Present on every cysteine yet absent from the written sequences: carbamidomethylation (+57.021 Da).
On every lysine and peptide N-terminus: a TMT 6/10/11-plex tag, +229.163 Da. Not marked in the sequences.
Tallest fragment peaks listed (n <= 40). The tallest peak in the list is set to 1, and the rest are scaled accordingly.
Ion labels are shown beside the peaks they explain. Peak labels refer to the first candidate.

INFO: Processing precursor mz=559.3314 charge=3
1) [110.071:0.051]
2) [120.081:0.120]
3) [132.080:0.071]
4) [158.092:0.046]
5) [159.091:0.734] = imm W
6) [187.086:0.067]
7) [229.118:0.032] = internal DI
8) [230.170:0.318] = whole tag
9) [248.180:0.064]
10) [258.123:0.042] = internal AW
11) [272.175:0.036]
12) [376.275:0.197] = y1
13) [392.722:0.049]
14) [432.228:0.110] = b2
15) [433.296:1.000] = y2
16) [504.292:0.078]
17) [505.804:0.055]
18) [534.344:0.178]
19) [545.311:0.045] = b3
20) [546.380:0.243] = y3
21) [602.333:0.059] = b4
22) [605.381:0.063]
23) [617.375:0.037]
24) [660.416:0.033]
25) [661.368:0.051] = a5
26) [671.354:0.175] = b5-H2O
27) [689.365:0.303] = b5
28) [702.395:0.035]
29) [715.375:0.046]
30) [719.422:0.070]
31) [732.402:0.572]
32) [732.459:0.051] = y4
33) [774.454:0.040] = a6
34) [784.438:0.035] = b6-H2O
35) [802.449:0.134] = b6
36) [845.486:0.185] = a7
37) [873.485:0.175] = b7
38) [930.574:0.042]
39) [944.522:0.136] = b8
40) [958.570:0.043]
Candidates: {"SDIGSIAAWLGK": 0.99}
Mods: only the fixed ones | Elemental formula: C71[13C]8H128N16[15N]2O21 | Monoisotopic mass: 1674.9711 Da | Share of listed intensity explained: 70% | Backbone bonds with an ion: 10 of 11 | From protein: Nesprin-2 (Syne2, Q6ZWQ0) | Taxon: Mus musculus | Measured neutral mass: 1674.972 Da | Order not shown by the fragments: S1-D2

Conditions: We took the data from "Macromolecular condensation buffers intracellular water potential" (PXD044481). Sample: Mus musculus. The sample: material: primary lung fibroblasts; tmt channels: control, hypoosmotic, hyperosmotic, low temperature, high temperature (duplicates) mixed in one run. Protease: trypsin. Instrument: Q Exactive, HCD.